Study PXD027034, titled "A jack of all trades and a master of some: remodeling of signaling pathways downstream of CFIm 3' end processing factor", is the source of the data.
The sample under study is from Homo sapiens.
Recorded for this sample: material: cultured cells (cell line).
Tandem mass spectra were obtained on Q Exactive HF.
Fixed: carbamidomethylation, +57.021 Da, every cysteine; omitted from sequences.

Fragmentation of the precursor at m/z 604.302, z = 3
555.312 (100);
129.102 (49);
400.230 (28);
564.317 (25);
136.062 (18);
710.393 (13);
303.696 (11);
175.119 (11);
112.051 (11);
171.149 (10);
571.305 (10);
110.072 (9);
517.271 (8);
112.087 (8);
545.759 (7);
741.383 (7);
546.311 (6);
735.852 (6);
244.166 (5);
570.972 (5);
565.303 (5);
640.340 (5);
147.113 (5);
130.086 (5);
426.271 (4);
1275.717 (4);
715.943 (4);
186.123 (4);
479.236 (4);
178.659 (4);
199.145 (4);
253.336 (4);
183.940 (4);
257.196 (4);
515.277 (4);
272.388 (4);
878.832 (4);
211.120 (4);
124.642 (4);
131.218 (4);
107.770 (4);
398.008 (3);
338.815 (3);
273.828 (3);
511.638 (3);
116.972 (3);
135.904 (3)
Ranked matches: none found
Measured neutral mass: 1809.884 Da